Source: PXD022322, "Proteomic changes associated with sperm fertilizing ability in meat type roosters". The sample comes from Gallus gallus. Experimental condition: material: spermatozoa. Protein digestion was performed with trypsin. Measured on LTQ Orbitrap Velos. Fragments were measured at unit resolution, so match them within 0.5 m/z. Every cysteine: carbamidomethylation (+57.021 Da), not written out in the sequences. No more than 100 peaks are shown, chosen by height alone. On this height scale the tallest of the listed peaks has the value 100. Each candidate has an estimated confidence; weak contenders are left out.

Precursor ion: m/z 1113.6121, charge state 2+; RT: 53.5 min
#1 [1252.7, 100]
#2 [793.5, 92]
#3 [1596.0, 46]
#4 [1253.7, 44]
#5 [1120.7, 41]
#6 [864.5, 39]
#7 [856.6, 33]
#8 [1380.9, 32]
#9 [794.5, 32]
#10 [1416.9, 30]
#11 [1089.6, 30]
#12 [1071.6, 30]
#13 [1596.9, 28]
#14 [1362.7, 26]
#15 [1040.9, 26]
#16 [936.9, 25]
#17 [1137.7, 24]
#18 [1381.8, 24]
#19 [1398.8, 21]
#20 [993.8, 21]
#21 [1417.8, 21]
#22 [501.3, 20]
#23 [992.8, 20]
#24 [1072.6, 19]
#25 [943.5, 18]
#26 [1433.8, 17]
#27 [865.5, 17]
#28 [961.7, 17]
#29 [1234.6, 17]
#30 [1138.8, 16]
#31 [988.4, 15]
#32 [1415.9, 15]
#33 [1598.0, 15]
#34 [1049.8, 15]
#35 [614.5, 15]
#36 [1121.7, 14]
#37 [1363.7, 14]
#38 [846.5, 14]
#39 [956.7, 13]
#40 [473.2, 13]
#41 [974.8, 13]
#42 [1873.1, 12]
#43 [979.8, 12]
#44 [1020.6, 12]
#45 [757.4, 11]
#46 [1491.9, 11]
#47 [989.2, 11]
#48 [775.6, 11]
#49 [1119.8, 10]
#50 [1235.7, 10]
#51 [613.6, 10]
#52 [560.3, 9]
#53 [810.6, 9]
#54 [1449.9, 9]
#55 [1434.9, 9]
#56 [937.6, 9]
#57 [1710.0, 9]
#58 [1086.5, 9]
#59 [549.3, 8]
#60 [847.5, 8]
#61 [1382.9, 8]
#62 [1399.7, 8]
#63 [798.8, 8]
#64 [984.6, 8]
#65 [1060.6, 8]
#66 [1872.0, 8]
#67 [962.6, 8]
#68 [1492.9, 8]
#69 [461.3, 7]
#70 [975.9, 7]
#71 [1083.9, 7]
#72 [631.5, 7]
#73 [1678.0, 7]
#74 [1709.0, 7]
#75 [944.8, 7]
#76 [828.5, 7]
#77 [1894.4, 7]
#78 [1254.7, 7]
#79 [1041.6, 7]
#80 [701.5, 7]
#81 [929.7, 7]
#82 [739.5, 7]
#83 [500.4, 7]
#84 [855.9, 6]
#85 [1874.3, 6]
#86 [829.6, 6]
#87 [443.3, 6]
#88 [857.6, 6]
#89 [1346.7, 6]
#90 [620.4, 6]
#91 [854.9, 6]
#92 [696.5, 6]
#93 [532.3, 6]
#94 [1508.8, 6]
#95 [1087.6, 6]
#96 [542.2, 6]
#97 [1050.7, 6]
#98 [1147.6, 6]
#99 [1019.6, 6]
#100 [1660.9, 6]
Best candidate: QLIYLSQKYPKAPFSEVSK, 99%
Modified residues: none; Theoretical neutral mass: 2225.2096 Da; Precursor error: +0.0 ppm; Matched intensity: 60%; Protein: Albumin (ALB, P19121); Residues: 243-261; Taxon: Gallus gallus; Observed mass: 2225.210 Da
Fragment ions:
y5 549.3
y6 696.5
y7 793.5
y8 864.5
y10 1089.6
y11 1252.7
y12 1380.9
y13 1508.8
y14 1596.0
y15 1709.0
y16 1872.0
y16++ 936.9
y18++ 1049.8
b5 631.5
b7 846.5
b9 1137.7
b12 1433.8
b14 1678.0
y5-NH3 532.3
y7-H2O 775.6
b4-H2O 500.4
b4-NH3 501.3
b5-H2O 613.6
b5-NH3 614.5
b6-NH3 701.5
b7-H2O 828.5
b8-H2O 956.7
b9-H2O 1119.8
b9-NH3 1120.7
b12-H2O 1415.9
b12-NH3 1416.9
b14-NH3 1660.9
b11 or y12-H2O 1362.7
y7 iso1 794.5
y8 iso1 865.5
b9-NH3 iso1 1121.7
b9 iso1 1138.8
y11 iso1 1253.7
y12 iso1 1381.8
b12-NH3 iso1 1417.8
b12 iso1 1434.9
y14 iso1 1596.9
y15 iso1 1710.0